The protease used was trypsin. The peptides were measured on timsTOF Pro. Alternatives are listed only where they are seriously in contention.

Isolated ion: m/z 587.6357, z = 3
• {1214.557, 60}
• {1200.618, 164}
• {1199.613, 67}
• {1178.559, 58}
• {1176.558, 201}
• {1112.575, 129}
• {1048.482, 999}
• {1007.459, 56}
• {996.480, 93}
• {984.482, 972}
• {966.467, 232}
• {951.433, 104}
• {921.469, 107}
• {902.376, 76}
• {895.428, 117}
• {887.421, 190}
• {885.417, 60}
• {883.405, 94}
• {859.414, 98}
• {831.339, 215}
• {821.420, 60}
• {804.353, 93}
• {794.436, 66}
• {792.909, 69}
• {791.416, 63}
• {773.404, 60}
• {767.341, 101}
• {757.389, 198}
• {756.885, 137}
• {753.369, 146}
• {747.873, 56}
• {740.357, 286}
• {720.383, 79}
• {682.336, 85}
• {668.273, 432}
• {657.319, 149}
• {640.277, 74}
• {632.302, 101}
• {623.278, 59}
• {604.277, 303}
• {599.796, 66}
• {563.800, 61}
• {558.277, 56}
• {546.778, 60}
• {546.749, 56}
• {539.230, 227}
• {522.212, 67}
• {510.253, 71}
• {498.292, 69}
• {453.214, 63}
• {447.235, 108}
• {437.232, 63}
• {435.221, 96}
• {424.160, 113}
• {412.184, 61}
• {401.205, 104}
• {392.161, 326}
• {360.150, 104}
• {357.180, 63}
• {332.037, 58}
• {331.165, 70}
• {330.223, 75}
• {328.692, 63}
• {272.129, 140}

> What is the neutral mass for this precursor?
The value is 1759.885 Da, the product of (m/z − 1.00728) and 3.

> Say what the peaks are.
510.253 = y4; 657.319 = y5; 804.353 = y6; 951.433 = y7; 1048.482 = y8; 1176.558 = y9; 632.302 = y10++; 753.369 = y12++; 498.292 = b5; 740.357 = y6-CH4SO; 887.421 = y7-CH4SO; 984.482 = y8-CH4SO; 1112.575 = y9-CH4SO; 682.336 = b12-NH3++; 392.161 = int PFM(ox); 539.230 = int PFM(ox)F; 668.273 = int PFM(ox)FE; 831.339 = int PFM(ox)FEY

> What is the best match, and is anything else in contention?
IAAELSKPFM(ox)FEYAK (prob. 99%)

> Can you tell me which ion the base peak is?
m/z: 1048.482 | Ion: y8 | Description: the last 8 residues (PFMFEYAK), charge 1+

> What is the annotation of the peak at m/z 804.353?
m/z 804.353 represents y6, namely the last 6 residues (MFEYAK), charge 1+.